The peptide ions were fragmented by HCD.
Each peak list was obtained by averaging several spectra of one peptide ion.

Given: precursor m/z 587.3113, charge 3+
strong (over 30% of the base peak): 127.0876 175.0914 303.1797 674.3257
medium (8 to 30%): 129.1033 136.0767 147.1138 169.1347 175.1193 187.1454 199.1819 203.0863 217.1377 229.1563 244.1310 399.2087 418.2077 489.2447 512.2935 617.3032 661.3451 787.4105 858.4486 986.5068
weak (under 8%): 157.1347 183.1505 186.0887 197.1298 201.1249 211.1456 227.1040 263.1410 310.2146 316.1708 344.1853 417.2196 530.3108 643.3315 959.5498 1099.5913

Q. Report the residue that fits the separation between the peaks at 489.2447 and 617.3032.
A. The gap comes to 128.0585. The residue that fits is glutamine (Q), residue mass 128.0586.

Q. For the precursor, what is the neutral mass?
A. Take the m/z, subtract 1.00728, multiply what remains by 3, and you get 1758.912 Da.

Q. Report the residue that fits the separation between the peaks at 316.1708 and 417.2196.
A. They sit 101.0488 apart, and that matches threonine (T) (residue mass 101.0477).

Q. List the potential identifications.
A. {"AMLTLMLQAIGQADAGR": "99%"}

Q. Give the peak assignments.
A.
- a2, 175.09
- y1, 175.12
- internal-GQ, 186.09
- b2, 203.09
- y3, 303.18
- b3, 316.17
- b4-H2O, 399.21
- b4, 417.22
- y4, 418.21
- y5, 489.24
- b5-H2O, 512.29
- y6, 617.30
- b6-H2O, 643.33
- b6, 661.35
- y7, 674.33
- y8, 787.41
- y9, 858.45
- y10, 986.51
- y11, 1099.59

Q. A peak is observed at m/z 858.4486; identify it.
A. What appears at m/z 858.4486 is y9, namely the last 9 residues (AIGQADAGR), charge 1+.

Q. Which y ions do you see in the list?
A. y1, y3, y4, y5, y6, y7, y8, y9, y10 and y11.

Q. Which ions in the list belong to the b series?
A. b2, b3, b4 and b6.